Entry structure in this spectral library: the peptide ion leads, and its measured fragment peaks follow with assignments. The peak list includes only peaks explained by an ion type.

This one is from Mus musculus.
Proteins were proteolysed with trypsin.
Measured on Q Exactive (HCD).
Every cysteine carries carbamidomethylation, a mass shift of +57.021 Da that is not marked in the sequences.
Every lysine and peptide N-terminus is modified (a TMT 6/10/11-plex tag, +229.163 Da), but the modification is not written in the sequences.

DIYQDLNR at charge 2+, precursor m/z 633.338
101.071	8	imm. Q
112.087	14	imm. R-17
136.076	26	imm. Y
158.092	21	y1-17
175.119	93	y1
201.123	11	int(DL-28)
228.135	6	int(LN)
229.118	5	int(DL)
230.170	77	tag ion
244.093	7	int(QD)
272.135	24	y2-17
289.162	9	y2
292.129	6	int(YQ)
345.197	100	b1
385.219	16	y3-17
402.246	98	y3
407.156	6	int(YQD)
430.286	25	a2
458.281	59	b2
593.349	8	a3
621.345	44	b3
721.408	7	a4
749.402	16	b4
808.397	11	y6
847.405	6	b5-17
864.430	86	b5
921.479	36	y7
977.516	7	b6
ID confidence: 0.99